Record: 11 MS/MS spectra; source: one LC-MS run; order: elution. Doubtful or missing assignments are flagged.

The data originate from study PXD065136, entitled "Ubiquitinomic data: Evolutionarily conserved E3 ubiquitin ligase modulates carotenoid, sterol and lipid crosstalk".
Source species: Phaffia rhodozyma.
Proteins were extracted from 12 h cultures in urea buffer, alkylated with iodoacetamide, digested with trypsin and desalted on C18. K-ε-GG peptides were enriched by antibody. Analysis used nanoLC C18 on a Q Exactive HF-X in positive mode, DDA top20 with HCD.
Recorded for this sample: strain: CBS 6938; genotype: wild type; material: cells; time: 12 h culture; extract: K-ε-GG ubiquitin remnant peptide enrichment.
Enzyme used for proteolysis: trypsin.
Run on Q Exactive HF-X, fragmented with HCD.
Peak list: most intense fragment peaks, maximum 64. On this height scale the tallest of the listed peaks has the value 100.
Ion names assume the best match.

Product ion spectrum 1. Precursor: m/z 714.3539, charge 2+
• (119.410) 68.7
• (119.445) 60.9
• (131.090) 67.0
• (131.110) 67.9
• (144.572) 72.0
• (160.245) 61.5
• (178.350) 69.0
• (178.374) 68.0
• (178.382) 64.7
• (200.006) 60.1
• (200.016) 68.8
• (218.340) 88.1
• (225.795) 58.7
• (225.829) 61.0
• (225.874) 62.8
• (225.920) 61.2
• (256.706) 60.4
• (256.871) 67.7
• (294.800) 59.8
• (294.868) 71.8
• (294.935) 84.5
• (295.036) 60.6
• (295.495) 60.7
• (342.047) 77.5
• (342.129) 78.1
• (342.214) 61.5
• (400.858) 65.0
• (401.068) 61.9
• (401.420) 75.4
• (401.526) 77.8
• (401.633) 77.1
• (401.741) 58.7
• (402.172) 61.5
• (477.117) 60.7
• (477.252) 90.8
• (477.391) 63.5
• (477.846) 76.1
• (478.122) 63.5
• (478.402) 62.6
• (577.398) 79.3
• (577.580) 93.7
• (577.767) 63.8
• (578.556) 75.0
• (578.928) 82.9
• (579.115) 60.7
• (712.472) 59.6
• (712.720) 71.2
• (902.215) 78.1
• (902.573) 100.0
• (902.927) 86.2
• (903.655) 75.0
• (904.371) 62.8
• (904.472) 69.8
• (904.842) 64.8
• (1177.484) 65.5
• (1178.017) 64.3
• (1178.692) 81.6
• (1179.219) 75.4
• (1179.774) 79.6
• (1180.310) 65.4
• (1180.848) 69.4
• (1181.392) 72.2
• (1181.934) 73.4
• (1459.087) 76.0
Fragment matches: no ion series assigned
Candidate sequences: no confident match

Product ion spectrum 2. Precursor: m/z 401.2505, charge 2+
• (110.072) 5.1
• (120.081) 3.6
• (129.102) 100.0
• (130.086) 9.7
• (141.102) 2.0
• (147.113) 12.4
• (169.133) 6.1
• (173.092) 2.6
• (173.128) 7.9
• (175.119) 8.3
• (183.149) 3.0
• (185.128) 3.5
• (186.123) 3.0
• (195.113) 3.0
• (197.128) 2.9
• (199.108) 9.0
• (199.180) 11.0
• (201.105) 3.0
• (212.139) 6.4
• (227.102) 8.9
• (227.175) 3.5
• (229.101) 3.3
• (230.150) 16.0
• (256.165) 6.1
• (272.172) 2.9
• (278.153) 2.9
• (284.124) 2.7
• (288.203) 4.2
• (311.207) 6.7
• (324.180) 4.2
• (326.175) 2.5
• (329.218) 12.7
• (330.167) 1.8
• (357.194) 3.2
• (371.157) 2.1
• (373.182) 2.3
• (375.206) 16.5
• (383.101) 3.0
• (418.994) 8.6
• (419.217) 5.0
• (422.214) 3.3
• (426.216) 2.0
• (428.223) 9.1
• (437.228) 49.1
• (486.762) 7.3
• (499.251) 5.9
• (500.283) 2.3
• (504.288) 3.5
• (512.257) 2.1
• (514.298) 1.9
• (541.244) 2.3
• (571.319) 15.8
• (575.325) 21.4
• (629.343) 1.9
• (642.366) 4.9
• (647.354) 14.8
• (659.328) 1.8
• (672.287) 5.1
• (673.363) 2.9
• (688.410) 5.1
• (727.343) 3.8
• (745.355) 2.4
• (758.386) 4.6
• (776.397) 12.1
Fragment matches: no ion series assigned
Candidate sequences: unidentified

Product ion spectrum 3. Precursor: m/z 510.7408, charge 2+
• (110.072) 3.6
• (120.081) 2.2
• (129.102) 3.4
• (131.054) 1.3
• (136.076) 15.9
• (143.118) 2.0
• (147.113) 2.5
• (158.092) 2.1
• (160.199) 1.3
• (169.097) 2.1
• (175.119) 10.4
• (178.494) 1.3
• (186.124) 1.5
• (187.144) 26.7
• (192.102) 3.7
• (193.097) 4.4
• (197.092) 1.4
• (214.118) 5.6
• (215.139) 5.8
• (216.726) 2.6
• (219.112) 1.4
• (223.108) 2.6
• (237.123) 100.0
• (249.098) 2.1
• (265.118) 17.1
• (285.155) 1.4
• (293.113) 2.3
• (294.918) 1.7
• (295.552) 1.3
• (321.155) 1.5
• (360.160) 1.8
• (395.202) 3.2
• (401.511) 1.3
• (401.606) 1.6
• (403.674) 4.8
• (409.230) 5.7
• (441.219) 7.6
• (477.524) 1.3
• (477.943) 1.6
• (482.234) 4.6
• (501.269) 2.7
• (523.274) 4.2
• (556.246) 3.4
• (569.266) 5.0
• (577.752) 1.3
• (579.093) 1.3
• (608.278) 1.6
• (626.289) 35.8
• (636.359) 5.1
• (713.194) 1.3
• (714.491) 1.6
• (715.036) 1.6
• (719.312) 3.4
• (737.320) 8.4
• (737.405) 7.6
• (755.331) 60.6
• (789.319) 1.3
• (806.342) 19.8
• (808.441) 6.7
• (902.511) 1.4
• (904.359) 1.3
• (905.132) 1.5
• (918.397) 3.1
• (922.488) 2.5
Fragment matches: 110.072 -> imm(H); 136.076 -> imm(Y); 158.092 -> y1-NH3+; 175.119 -> y1+; 187.144 -> a2+; 215.139 -> b2+; 360.160 -> y5++; 403.674 -> y6++; 441.219 -> y3+; 556.246 -> y4+; 719.312 -> y5+; 789.319 -> y6-NH3+; 806.342 -> y6+
Candidate sequences:
1) TLSYDHER: 0.85
2) anything else: 0.15
Likely also present: VNATLNPHR/2 at m/z 511.28, with 214.118 -> b2+; 285.155 -> b3+; 409.230 -> y3+; 523.274 -> y4+; 636.359 -> y5+; 737.405 -> y6+; 808.441 -> y7+; 922.488 -> y8+

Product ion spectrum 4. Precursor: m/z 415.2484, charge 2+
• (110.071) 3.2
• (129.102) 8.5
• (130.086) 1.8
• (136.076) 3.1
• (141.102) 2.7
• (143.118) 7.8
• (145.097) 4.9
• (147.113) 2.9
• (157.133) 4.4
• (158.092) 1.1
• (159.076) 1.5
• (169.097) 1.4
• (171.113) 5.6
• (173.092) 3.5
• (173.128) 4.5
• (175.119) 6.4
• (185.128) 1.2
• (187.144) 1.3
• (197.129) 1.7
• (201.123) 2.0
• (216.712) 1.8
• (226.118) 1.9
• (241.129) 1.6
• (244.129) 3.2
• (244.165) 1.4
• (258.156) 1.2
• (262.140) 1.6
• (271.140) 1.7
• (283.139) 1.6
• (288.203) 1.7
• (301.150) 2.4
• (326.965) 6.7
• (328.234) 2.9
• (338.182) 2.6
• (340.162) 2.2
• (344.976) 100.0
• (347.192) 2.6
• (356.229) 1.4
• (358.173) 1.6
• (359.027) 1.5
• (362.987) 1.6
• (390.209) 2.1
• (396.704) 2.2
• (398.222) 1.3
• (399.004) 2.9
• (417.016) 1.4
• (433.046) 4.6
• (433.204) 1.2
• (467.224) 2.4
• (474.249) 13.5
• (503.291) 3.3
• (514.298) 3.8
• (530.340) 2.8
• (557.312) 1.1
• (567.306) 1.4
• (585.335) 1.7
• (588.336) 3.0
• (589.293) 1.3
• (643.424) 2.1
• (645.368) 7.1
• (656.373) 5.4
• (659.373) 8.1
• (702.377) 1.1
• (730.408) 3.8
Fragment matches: no ion series assigned
Candidate sequences: unassigned

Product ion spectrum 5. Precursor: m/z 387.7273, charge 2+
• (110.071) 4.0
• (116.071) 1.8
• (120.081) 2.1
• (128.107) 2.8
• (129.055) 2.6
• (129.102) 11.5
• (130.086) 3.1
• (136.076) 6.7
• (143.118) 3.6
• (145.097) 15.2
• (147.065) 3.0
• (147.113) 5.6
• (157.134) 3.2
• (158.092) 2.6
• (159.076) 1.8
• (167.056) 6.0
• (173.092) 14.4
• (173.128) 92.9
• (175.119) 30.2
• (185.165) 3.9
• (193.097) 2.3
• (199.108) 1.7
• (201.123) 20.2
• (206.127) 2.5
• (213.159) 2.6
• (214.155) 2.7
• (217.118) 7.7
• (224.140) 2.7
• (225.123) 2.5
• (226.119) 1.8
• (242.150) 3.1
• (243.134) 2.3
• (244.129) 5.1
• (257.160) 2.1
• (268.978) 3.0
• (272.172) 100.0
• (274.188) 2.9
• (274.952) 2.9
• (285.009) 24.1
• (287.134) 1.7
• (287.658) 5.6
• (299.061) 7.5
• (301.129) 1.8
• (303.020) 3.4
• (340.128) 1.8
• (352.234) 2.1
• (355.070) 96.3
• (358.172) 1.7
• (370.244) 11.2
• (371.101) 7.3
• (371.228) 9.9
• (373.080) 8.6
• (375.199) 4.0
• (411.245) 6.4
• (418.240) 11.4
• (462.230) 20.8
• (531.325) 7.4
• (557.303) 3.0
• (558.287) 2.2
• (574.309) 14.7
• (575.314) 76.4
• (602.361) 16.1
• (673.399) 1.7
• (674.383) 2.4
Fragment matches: no ion series assigned
Candidate sequences: unassigned

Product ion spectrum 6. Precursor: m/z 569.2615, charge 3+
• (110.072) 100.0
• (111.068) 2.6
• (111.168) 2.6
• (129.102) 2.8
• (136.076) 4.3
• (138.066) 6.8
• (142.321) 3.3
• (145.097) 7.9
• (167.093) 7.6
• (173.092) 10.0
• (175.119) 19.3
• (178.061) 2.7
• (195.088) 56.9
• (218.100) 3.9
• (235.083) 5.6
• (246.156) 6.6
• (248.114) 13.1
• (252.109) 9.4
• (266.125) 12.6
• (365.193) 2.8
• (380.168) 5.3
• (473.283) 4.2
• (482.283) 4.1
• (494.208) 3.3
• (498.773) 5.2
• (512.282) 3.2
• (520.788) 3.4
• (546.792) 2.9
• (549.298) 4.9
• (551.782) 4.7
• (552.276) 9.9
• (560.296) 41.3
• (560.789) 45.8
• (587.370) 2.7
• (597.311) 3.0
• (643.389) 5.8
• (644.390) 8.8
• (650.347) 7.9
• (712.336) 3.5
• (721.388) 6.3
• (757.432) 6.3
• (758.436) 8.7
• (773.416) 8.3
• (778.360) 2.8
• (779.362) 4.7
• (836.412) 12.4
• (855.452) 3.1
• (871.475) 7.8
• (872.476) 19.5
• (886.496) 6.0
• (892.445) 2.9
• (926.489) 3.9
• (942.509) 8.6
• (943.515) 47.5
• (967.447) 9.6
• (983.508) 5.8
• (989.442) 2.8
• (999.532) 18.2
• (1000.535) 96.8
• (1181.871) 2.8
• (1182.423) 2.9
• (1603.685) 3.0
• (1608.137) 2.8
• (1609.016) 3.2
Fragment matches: 110.072 -> imm(H); 136.076 -> imm(Y); 175.119 -> y1+; 482.283 -> y4+; 597.311 -> y5+; 712.336 -> y6+; 989.442 -> y9+
Candidate sequences:
1) K[GG]MGTGQGGYDDGHLR: 0.65
2) anything else: 0.35
Likely also present: HGANNGLNLAR/2 at m/z 568.80, with 195.088 -> b2+; 246.156 -> y2+; 266.125 -> b3+; 380.168 -> b4+; 473.283 -> y4+; 494.208 -> b5+; 643.389 -> y6+; 757.432 -> y7+; 778.360 -> b8+; 871.475 -> y8+; 942.509 -> y9+; 999.532 -> y10+

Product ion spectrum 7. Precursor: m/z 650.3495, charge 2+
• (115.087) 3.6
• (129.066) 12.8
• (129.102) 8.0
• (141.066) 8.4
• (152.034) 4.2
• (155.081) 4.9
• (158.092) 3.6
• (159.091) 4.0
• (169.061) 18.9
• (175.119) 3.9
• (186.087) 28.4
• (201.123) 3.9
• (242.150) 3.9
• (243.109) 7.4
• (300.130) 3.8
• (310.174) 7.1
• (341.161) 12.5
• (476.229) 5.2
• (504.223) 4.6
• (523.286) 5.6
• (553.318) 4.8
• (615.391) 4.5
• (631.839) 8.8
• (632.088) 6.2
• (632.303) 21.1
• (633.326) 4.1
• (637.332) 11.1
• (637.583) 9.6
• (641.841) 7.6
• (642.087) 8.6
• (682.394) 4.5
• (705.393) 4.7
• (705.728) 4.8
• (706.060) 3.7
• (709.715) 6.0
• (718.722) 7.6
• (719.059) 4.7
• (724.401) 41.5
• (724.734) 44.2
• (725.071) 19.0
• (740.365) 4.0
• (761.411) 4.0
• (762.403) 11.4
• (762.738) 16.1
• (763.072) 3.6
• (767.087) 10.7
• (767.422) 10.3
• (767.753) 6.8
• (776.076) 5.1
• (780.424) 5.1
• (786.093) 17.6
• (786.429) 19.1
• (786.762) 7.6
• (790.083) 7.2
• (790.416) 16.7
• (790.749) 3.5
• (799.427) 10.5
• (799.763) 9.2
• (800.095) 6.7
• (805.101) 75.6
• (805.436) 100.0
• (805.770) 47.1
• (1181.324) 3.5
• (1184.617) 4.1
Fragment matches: no ion series assigned
Candidate sequences: no confident match

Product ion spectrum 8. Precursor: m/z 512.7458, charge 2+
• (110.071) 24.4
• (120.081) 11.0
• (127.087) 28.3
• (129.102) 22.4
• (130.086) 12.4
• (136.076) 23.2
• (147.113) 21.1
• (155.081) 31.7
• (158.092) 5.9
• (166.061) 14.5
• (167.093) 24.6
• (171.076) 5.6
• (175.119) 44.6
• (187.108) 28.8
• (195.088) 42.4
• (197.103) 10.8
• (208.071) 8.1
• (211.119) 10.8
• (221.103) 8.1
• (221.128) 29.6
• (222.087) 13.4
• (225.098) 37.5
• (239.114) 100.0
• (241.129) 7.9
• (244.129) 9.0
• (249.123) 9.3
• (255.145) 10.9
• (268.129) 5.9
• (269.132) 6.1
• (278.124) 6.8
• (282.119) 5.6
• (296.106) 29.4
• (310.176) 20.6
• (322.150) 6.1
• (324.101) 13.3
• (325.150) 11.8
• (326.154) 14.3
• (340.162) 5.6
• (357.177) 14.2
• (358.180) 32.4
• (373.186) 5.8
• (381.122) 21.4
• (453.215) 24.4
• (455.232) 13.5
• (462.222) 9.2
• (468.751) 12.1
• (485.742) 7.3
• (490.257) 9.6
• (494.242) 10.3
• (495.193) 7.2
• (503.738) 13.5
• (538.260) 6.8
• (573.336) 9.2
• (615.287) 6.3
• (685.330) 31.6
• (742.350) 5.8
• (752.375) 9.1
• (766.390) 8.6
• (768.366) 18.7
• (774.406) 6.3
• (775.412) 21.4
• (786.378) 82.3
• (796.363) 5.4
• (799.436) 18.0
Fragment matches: 110.071 -> imm(H); 120.081 -> imm(F); 158.092 -> y1-NH3+; 175.119 -> y1+; 211.119 -> a2+; 221.103 -> b2-H2O+; 239.114 -> b2+; 322.150 -> b3-H2O+; 340.162 -> b3+; 453.215 -> y7-H2O++; 462.222 -> y7++; 503.738 -> p-H2O++; 538.260 -> y4+; 685.330 -> y5+; 768.366 -> y6-H2O+; 786.378 -> y6+
Candidate sequences:
1) THTFTFDR: 0.95

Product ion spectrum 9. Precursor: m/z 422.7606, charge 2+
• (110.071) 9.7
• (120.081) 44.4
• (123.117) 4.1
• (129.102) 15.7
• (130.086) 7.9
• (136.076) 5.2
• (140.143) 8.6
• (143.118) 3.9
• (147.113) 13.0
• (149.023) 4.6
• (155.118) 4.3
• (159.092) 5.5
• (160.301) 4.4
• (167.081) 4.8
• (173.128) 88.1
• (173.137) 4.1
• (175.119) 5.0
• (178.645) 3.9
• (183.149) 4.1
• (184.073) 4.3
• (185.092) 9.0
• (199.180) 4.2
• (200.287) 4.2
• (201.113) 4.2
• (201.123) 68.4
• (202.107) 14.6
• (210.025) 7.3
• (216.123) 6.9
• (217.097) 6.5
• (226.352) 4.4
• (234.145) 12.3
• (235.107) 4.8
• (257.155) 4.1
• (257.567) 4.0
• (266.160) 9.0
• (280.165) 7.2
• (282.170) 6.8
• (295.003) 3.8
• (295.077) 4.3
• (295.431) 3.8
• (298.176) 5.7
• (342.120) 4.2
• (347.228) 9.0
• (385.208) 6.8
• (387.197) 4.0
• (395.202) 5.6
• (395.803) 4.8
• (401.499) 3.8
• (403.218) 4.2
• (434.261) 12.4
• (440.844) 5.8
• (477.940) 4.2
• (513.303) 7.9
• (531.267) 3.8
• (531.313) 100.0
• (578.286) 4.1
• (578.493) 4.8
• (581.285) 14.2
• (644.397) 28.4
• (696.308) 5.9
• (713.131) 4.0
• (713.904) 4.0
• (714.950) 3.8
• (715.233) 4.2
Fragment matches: 129.102 -> y1-H2O+; 130.086 -> y1-NH3+; 147.113 -> y1+; 167.081 -> PS-H2O internal; 173.128 -> a2+; 185.092 -> PS internal; 201.123 -> b2+; 234.145 -> y2+; 257.155 -> y5-H2O++; 266.160 -> y5++; 280.165 -> IPS-H2O internal; 298.176 -> IPS internal; 347.228 -> y3+; 385.208 -> PSLS internal; 434.261 -> y4+; 513.303 -> y5-H2O+; 531.313 -> y5+; 644.397 -> y6+
Candidate sequences:
1) SLIPSLSK: 0.70
2) SLLPSISK: 0.25
Mass alone cannot separate the I and L versions.

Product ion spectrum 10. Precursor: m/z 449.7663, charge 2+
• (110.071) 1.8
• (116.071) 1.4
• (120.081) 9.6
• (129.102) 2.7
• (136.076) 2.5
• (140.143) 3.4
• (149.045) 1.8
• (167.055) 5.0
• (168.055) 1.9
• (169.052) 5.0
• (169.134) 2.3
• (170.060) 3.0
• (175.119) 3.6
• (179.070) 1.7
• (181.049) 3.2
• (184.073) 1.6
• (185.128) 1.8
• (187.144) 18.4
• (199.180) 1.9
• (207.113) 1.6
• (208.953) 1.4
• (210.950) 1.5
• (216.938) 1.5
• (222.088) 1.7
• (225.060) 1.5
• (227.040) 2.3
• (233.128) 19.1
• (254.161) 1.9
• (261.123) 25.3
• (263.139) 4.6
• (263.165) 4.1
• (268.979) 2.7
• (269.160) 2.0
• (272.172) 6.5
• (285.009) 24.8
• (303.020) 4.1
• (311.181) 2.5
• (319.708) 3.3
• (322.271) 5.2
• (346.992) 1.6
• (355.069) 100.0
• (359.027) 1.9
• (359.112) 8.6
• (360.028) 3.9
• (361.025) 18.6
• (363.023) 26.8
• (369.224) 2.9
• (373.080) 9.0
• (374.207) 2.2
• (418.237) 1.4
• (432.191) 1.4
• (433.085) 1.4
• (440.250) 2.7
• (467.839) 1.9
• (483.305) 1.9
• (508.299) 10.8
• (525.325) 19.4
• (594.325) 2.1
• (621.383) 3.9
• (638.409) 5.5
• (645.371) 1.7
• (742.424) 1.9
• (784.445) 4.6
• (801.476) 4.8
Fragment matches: no ion series assigned
Candidate sequences: unassigned

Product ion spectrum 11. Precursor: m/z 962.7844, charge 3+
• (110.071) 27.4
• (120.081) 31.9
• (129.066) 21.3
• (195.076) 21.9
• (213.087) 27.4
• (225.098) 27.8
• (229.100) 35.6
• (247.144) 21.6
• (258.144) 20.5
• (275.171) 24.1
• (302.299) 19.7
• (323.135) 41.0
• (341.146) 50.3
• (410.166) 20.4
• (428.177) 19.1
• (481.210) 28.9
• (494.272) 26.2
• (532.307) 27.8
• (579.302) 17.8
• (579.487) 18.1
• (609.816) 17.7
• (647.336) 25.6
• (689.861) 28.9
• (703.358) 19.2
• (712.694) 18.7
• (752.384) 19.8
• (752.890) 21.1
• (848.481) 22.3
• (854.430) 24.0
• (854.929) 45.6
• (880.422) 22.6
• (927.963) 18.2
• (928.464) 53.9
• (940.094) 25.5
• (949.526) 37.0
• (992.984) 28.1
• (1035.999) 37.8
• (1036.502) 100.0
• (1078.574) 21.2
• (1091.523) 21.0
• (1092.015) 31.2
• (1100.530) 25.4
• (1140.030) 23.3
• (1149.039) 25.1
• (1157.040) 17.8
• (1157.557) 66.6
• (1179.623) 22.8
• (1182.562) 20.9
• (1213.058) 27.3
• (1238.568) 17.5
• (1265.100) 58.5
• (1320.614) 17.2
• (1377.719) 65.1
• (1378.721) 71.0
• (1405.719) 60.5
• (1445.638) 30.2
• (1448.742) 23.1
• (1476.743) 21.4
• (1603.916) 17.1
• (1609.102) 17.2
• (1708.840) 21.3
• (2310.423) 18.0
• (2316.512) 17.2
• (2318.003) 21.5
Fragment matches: 120.081 -> imm(F); 213.087 -> b2-H2O+; 258.144 -> y2-NH3+; 275.171 -> y2+; 341.146 -> b3-H2O+; 428.177 -> b4-H2O+; 481.210 -> EFGF internal; 532.307 -> y4+; 609.816 -> y9++; 647.336 -> y5+; 752.384 -> y12++; 752.890 -> y12++ iso1; 854.430 -> y14++; 854.929 -> y14++ iso1; 927.963 -> y15++; 1035.999 -> y17++; 1091.523 -> y18-NH3++; 1092.015 -> y18-NH3++ iso1; 1157.040 -> y19++
Candidate sequences:
1) ETQSQNQSEFGFGDLSEK[GG]LDKEQK: 0.90